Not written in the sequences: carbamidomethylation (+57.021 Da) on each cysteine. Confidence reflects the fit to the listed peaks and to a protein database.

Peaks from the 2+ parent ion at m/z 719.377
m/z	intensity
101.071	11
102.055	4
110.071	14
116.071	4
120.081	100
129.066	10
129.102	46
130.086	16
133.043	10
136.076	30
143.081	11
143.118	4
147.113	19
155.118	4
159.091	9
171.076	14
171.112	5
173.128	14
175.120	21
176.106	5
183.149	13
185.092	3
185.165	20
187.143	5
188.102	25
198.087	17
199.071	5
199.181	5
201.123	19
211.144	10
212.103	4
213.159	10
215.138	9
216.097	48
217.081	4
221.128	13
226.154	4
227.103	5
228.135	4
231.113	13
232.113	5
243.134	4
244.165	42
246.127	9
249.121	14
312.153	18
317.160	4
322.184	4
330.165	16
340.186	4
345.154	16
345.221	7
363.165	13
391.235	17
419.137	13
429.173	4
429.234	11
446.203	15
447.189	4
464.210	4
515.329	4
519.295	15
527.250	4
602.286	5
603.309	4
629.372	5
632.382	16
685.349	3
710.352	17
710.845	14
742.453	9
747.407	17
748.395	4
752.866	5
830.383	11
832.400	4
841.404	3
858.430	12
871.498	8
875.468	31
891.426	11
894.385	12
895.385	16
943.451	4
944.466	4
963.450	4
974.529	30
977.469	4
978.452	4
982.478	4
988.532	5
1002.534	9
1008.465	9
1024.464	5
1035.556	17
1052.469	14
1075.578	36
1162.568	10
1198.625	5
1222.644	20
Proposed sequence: NTFTVQDLGAFPK
Posterior probability: 0.90
Other contenders: n/a
PTMs: none
Elemental formula: C66H100N16O20
Monoisotopic mass: 1436.7300 Da
Matched intensity: 56%
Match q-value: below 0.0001
From protein: GPR158/179 extracellular domain-containing protein (100118177, A0A7M7G419)
Location: 203-215
Taxon: Nasonia vitripennis
Measured neutral mass: 1436.739 Da
Residues whose order the peaks leave open: N1-T2, G9-A10
Peaks accounted for:
120.081: immonium F
216.097: b2
129.102: y1-H2O
244.165: y2
1075.578: y10
875.468: y8
974.529: y9
188.102: a2
1222.644: y11
201.123: internal TV
147.113: y1
198.087: b2-H2O
391.235: y3
747.407: y7
632.382: y6
130.086: y1-NH3
345.154: b3-H2O
446.203: b4-H2O
519.295: y5
173.128: internal TV-CO
249.121: internal TF
221.128: internal TF-CO
231.113: internal TF-H2O
363.165: b3
858.430: y8-NH3
429.234: y8-H2O 2+
101.071: immonium Q
129.066: internal GA
199.071: b2-NH3
171.112: internal LG
226.154: y2-H2O
447.189: b4-NH3
143.118: internal LG-CO
603.309: y11-NH3 2+
228.135: internal VQ
464.210: b4

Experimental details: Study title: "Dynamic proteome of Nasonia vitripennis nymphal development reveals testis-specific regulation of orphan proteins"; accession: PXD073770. Sample from Nasonia vitripennis. The enzyme used for digestion was trypsin. The data come from Q Exactive HF.